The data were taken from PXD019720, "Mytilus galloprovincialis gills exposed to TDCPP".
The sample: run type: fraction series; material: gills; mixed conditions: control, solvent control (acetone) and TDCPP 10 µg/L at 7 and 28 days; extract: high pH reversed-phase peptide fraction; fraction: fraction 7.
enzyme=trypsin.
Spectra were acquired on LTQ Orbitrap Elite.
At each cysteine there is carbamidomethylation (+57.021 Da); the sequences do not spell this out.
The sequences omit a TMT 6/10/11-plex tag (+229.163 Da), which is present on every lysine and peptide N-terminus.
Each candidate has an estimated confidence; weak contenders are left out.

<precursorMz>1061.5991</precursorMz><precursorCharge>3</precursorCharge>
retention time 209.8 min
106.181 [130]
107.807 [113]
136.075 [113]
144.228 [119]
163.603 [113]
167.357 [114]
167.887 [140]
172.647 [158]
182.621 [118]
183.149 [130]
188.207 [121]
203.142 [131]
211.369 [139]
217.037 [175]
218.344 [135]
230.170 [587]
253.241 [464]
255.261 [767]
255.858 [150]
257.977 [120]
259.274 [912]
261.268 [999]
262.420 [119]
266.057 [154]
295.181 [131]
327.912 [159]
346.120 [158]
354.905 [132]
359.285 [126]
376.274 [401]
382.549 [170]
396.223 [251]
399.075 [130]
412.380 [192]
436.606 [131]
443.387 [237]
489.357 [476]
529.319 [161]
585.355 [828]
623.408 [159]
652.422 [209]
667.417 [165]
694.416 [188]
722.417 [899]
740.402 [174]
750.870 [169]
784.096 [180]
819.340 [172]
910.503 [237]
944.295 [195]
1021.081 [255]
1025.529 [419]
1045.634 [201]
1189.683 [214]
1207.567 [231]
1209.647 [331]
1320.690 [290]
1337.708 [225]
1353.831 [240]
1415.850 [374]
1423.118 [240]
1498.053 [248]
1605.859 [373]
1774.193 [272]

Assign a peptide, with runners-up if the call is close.
QVQHPLLSGLLYPGLQALDEEYLK
P(correct): 99%
Could also be: none in contention

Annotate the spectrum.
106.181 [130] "?"
107.807 [113] "?"
136.075 [113] "imm(Y)"
144.228 [119] "?"
163.603 [113] "?"
167.357 [114] "?"
167.887 [140] "?"
172.647 [158] "?"
182.621 [118] "?"
183.149 [130] "?"
188.207 [121] "?"
203.142 [131] "?"
211.369 [139] "?"
217.037 [175] "?"
218.344 [135] "?"
230.170 [587] "whole tag"
253.241 [464] "?"
255.261 [767] "?"
255.858 [150] "?"
257.977 [120] "?"
259.274 [912] "?"
261.268 [999] "?"
262.420 [119] "?"
266.057 [154] "?"
295.181 [131] "?"
327.912 [159] "?"
346.120 [158] "?"
354.905 [132] "?"
359.285 [126] "?"
376.274 [401] "y(1)"
382.549 [170] "?"
396.223 [251] "int(PGLQ)"
399.075 [130] "?"
412.380 [192] "?"
436.606 [131] "?"
443.387 [237] "?"
489.357 [476] "y(2)"
529.319 [161] "?"
585.355 [828] "b(3)"
623.408 [159] "?"
652.422 [209] "y(3)"
667.417 [165] "?"
694.416 [188] "a(4)"
722.417 [899] "b(4)"
740.402 [174] "?"
750.870 [169] "?"
784.096 [180] "?"
819.340 [172] "?"
910.503 [237] "y(5)"
944.295 [195] "?"
1021.081 [255] "?"
1025.529 [419] "y(6)"
1045.634 [201] "b(7)"
1189.683 [214] "b(9)"
1207.567 [231] "?"
1209.647 [331] "y(8)"
1320.690 [290] "y(9)-17"
1337.708 [225] "y(9)"
1353.831 [240] "?"
1415.850 [374] "b(11)"
1423.118 [240] "?"
1498.053 [248] "?"
1605.859 [373] "?"
1774.193 [272] "?"

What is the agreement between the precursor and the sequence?
Taking 1061.6004 as the calculated m/z, the error equals -1.2 ppm.

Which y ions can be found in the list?
y1, y2, y3, y5, y6, y8 and y9.